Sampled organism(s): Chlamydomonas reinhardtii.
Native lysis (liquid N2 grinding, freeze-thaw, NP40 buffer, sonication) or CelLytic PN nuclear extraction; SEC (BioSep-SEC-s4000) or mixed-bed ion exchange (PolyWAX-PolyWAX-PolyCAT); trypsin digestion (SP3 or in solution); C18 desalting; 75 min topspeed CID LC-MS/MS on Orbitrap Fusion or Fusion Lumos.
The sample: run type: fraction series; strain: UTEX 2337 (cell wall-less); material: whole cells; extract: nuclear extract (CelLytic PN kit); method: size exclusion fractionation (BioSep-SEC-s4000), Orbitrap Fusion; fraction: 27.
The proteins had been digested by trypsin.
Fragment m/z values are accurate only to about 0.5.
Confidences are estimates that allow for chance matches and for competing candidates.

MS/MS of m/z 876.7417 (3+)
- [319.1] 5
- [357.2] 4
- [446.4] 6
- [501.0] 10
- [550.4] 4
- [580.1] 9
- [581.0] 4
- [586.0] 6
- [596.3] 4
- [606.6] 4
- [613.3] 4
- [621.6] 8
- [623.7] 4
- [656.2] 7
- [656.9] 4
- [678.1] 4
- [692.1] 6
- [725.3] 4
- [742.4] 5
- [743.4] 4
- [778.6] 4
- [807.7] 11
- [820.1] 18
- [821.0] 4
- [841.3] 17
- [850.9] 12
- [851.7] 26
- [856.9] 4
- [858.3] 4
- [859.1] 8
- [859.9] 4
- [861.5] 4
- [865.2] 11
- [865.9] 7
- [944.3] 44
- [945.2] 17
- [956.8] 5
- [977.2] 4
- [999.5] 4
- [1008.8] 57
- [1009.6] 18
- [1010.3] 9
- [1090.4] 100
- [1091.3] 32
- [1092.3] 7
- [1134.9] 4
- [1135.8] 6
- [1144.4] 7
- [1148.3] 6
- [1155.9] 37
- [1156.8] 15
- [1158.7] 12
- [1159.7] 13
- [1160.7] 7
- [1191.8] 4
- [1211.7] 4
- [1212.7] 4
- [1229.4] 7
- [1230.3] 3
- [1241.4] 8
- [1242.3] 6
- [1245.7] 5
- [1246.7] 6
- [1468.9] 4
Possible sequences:
1. GNFMYEWSQMLAAVGRPEAEWR	high
Elemental formula: C118H170N32O33S2
Cleavages seen: 12 of 21
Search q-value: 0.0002
Protein: PB1 domain-containing protein (CHLRE_10g430501v5, A0A2K3D9U2)
Residues: 588-609
Organism: Chlamydomonas reinhardtii
Assignments:
- 319.1: b(3)+
- 501.0: y(8)++
- 550.4: y(9)++
- 586.0: y(10)++
- 596.3: b(5)-NH3+
- 613.3: b(5)+
- 621.6: y(11)++
- 678.1: y(12)++
- 725.3: b(6)-NH3+
- 742.4: b(6)+
- 807.7: y(14)++
- 820.1: y(20)+++
- 850.9: y(15)++
- 944.3: y(16)++
- 1008.8: y(17)++
- 1090.4: y(18)++
- 1155.9: y(19)++
- 1241.4: y(11)+
- 1242.3: y(11)+ isotope